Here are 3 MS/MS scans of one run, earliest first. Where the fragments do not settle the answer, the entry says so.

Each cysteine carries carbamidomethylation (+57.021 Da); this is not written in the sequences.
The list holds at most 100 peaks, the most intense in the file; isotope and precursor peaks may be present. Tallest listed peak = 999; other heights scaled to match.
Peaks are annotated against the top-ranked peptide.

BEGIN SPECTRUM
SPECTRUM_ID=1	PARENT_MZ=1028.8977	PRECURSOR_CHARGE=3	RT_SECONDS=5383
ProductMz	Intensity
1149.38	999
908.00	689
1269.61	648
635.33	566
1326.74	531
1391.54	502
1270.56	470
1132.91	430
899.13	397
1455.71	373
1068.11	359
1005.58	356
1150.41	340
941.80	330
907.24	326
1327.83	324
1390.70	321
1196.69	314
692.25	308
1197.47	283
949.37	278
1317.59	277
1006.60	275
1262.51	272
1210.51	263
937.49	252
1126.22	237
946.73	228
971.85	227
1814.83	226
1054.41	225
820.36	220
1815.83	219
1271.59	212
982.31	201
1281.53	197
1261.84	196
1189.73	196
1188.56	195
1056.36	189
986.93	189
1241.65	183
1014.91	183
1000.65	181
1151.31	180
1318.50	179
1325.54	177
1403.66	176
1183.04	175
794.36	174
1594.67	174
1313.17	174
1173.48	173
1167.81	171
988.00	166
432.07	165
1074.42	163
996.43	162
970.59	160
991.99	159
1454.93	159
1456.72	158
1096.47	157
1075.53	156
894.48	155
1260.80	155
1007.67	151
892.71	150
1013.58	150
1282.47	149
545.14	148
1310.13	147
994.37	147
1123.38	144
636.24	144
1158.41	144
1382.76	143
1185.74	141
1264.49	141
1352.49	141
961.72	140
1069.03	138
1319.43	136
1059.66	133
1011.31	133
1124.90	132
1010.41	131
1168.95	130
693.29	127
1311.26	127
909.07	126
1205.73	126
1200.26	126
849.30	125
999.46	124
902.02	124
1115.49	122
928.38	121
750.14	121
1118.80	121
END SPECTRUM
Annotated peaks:
| m/z | ion |
|---|---|
| 750.14 | y6 |
| 849.30 | y7 |
| 1269.61 | y11 |
| 1455.71 | y13 |
| 1281.53 | y23²⁺ |
| 635.33 | b6 |
| 1074.42 | b10 |
| 1814.83 | b17 |
| 908.00 | b17²⁺ |
| 1167.81 | b22²⁺ |
| 1260.80 | b24²⁺ |
| 1325.54 | b25²⁺ |
| 899.13 | b17-H2O²⁺ |
| 636.24 | b6 M+1 |
| 1270.56 | y11 M+1 |
| 1456.72 | y13 M+1 |
| 1815.83 | b17 M+1 |
Candidate: ALSHILQTPIEILQADAPPIIVGEEYPR as its M+1 isotope
Confidence: toss-up, 50%

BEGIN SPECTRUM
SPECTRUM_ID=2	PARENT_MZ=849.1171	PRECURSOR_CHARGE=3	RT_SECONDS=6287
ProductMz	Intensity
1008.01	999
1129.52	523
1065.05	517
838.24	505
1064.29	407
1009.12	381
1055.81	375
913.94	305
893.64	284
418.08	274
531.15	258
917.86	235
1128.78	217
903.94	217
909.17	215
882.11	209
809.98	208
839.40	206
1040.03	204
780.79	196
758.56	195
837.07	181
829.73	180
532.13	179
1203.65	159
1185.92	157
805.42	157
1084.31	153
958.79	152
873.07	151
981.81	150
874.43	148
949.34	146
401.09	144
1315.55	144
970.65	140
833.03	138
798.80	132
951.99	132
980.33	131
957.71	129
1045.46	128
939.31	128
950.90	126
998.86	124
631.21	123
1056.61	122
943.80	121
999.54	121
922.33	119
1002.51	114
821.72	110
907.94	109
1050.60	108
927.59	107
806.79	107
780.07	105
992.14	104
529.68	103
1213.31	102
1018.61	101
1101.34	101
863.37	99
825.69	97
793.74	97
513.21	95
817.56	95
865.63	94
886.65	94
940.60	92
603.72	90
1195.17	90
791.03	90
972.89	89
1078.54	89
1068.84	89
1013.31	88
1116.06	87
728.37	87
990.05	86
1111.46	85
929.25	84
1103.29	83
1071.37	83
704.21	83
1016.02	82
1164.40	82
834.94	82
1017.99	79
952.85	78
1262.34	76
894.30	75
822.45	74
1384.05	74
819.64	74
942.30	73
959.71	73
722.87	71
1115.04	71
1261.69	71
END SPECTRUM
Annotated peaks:
| m/z | ion |
|---|---|
| 418.08 | y3 |
| 531.15 | y4 |
| 1101.34 | y9 |
| 893.64 | y15²⁺ |
| 1078.54 | y18²⁺ |
| 631.21 | b5 |
| 1002.51 | b8 |
| 1315.55 | b11 |
| 722.87 | b12²⁺ |
| 837.07 | b14²⁺ |
| 894.30 | b15²⁺ |
| 1008.01 | b17²⁺ |
| 1065.05 | b18²⁺ |
| 1129.52 | b19²⁺ |
| 513.21 | y4-H2O |
Candidate: ELFLKEEISLLEDLN[Deamidated]QVIENR
Confidence: very likely, 95%
Mods: deamidation on N15
Bonds covered: 11 of 20

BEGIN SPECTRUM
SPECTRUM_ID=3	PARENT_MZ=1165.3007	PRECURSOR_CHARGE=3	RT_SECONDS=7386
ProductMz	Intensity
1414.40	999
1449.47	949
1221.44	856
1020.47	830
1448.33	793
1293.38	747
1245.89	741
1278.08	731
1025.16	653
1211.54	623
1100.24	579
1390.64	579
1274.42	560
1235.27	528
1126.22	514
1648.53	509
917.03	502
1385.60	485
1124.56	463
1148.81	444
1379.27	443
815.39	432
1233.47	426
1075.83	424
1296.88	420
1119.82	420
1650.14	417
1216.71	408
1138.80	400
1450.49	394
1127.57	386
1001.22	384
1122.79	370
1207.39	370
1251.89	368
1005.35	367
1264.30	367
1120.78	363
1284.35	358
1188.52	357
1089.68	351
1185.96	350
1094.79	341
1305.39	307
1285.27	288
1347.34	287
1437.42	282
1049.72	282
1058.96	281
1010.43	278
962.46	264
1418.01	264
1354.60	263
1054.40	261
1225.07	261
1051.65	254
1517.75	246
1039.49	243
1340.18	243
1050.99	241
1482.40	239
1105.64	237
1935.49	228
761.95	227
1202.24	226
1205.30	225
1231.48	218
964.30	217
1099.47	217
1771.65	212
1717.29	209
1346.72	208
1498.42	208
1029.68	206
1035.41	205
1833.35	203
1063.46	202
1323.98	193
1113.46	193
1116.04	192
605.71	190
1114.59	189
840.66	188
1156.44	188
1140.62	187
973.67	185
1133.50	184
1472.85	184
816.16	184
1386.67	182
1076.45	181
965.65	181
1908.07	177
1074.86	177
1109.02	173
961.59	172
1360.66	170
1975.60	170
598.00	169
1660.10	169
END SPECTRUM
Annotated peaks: nothing assigned
Candidate: unassigned

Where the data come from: Enzyme: trypsin. Fragmentation by CID. Fragments were measured at unit resolution, so match them within 0.5 m/z.